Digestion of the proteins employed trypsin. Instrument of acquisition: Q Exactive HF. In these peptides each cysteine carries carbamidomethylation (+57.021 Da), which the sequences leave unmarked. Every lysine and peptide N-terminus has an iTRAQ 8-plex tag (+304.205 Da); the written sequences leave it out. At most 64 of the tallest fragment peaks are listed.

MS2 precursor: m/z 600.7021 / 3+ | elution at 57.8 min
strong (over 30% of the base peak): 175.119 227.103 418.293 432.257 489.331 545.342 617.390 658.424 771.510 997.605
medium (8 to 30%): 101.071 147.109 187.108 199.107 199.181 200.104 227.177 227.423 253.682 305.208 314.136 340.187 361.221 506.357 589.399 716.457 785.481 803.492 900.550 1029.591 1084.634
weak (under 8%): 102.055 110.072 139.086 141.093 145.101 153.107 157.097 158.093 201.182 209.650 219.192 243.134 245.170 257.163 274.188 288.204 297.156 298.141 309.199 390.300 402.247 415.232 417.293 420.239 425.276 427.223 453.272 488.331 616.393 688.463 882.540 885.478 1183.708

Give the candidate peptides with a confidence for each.
LAQVSPELLLASVR 0.99

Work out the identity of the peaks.
617.390 = b3 | 418.293 = b1 | 489.331 = b2 | 997.605 = y9 | 545.342 = y5 | 227.103 = internal PE | 658.424 = y6 | 175.119 = y1 | 432.257 = y4 | 771.510 = y7 | 101.071 = Imm-Q | 340.187 = internal PEL | 199.107 = internal PE-CO | 716.457 = b4 | 1084.634 = y10 | 900.550 = b6 | 803.492 = b5 | 361.221 = y3 | 589.399 = a3 | 1029.591 = b7 | 785.481 = b5-H2O | 187.108 = internal VS | 200.104 = internal AQ | 227.177 = internal LL | 199.181 = internal LL-CO | 314.136 = internal SPE | 102.055 = Imm-E | 158.093 = y1-NH3 | 453.272 = internal PELL | 257.163 = y2-NH3 | 415.232 = y4-NH3 | 390.300 = a1 | 243.134 = internal EL | 1183.708 = y11 | 427.223 = internal SPEL | 688.463 = a4 | 882.540 = b6-H2O | 274.188 = y2

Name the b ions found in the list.
b1, b2, b3, b4, b5, b6 and b7.